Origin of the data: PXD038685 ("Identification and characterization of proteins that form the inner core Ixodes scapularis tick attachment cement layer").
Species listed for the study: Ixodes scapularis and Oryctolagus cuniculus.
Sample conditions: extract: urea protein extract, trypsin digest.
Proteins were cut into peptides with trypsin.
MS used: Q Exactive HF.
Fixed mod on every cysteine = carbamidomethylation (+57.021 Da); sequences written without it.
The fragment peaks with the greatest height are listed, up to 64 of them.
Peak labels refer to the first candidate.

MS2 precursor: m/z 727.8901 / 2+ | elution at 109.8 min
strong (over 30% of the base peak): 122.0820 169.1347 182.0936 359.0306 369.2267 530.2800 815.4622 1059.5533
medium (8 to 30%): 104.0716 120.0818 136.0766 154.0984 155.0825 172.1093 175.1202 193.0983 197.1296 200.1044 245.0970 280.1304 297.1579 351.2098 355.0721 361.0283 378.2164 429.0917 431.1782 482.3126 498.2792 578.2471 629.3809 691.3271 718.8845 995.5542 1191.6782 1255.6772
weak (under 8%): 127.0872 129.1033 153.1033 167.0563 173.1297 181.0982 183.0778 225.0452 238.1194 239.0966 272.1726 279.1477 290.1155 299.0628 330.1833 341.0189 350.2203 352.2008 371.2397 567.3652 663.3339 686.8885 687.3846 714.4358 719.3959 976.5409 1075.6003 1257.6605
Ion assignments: [(120.0818, "Imm-F"), (169.1347, "int PV-CO"), (172.1093, "a(2)"), (175.1202, "y(1)"), (182.0936, "b(2)-H2O"), (183.0778, "b(2)-NH3"), (197.1296, "int PV"), (200.1044, "b(2)"), (245.0970, "int PM[+15.9949]"), (272.1726, "y(2)"), (279.1477, "b(3)-H2O"), (280.1304, "b(3)-NH3"), (297.1579, "b(3)"), (352.2008, "y(3)-NH3"), (369.2267, "y(3)"), (378.2164, "b(4)-H2O"), (431.1782, "int PM[+15.9949]W"), (482.3126, "y(4)"), (498.2792, "y(8)-CH4SO++"), (530.2800, "y(8)++"), (578.2471, "int PM[+15.9949]WF"), (629.3809, "y(5)"), (718.8845, "parent-H2O++"), (815.4622, "y(6)"), (995.5542, "y(8)-CH4SO"), (1059.5533, "y(8)"), (1191.6782, "y(10)-CH4SO"), (1255.6772, "y(10)")]
Top candidate: QAPVPM[+15.9949]WFIPPR [almost certain]
Modifications: oxidation on M6; Chemical formula: C70H103N17O15S; Monoisotopic mass: 1453.7540 Da; Precursor mass error: +8.0 ppm; Intensity explained: 59%; Bond coverage: 9 of 11